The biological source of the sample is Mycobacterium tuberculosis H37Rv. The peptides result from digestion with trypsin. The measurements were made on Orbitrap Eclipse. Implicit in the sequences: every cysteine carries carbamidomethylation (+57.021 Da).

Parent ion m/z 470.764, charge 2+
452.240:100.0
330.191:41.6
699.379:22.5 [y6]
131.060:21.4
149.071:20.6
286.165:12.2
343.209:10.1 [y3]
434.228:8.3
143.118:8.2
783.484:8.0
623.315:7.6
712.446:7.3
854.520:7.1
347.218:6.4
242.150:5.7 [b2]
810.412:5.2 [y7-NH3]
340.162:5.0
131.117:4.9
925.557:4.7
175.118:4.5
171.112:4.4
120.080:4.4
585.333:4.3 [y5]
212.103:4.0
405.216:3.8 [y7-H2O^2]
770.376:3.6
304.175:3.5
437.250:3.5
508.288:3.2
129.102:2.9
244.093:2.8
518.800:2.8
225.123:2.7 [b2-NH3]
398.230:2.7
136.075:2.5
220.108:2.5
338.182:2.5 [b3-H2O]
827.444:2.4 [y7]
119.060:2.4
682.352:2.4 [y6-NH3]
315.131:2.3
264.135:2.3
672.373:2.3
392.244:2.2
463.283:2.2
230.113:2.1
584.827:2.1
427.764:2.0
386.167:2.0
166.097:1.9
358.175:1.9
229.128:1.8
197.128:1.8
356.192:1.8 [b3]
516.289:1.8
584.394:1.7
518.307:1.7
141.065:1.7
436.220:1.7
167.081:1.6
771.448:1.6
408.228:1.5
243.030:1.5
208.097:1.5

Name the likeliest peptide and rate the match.
LQNLEARP
Reliability: 98%
Apparently also in the isolation window: VAADQAAAGALKPAR (3+, m/z 470.60): 171.112 b2, 175.118 y1, 712.446 y7, 783.484 y8, 854.520 y9, 925.557 y10